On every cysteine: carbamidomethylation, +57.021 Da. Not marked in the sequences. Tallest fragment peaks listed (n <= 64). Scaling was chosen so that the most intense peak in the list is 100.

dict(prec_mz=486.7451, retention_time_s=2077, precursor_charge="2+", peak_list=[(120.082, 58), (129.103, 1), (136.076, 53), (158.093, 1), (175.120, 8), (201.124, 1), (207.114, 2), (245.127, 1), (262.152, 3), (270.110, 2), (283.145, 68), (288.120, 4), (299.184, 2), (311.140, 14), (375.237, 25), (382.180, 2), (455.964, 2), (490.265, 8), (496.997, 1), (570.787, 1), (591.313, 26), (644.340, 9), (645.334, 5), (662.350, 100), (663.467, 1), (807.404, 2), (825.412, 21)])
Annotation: y1 +R = 175.12 | y2 +S = 262.15 | y3 +L = 375.24 | y4 +N(+0.98) = 490.27 | y5 +T = 591.31 | y6 +A = 662.35 | y7 +Y = 825.41 | b2 +FY = 311.14 | b3 +A = 382.18 | y1-NH3 = 158.09 | y2-NH3 = 245.13 | y6-H2O = 644.34 | y7-H2O = 807.40 | a2 = 283.15 | internal-LS = 201.12 | internal-ATN(+0.98)-H2O = 270.11 | internal-ATN(+0.98) = 288.12 | Imm-F = 120.08 | Imm-Y = 136.08
Peptide candidates: {"FYATN(+0.98)LSR": "firm, 99%"}
Modifications: deamidation on N5
Elemental formula: C44H65N11O14
Theoretical neutral mass: 971.4712 Da
Backbone bonds with an ion: 7 of 7
Species: Homo sapiens

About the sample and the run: Species of origin: Homo sapiens. Digestion of the proteins employed trypsin. Fragmentation type: HCD.